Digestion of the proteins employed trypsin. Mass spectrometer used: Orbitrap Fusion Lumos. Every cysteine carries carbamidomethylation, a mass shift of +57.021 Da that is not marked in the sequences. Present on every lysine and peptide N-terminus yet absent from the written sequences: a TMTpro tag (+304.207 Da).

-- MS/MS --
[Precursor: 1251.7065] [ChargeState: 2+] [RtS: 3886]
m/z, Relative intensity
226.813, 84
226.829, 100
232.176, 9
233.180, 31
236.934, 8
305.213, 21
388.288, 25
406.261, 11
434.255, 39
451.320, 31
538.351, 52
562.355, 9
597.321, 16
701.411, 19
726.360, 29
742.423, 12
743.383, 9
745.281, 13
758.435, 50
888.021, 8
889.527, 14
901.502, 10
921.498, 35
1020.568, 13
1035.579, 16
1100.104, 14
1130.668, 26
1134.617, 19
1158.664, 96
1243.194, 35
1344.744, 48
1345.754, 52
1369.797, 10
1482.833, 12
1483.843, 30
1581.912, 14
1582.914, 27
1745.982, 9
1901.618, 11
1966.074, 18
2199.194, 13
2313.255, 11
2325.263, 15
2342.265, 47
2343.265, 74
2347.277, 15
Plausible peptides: {"EYEKPLNVYGYSK": 0.99}
Modified residues: only the fixed ones | Elemental formula: C98[13C]21H183N19[15N]6O32 | Mass error: -0.1 ppm | Explained intensity: 51% | Backbone bonds with an ion: 11 of 12 | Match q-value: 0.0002 | Observed mass: 2501.398 Da | Order taken from the database: P5-L6
Labelled peaks:
- 451.320: y1 +K
- 538.351: y2 +S
- 701.411: y3 +Y
- 758.435: y4 +G
- 921.498: y5 +Y
- 1020.568: y6 +V
- 1134.617: y7 +N
- 1344.744: y9 +PL
- 434.255: b1 +E
- 597.321: b2 +Y
- 726.360: b3 +E
- 1158.664: b4 +K
- 1482.833: b7 +PLN
- 1581.912: b8 +V
- 901.502: b10(2+) +YG
- 406.261: a1
- 1130.668: a4
- 1243.194: parent-17(2+)
- 562.355: internal EK
- 305.213: intact tag
- 1345.754: y9 M+1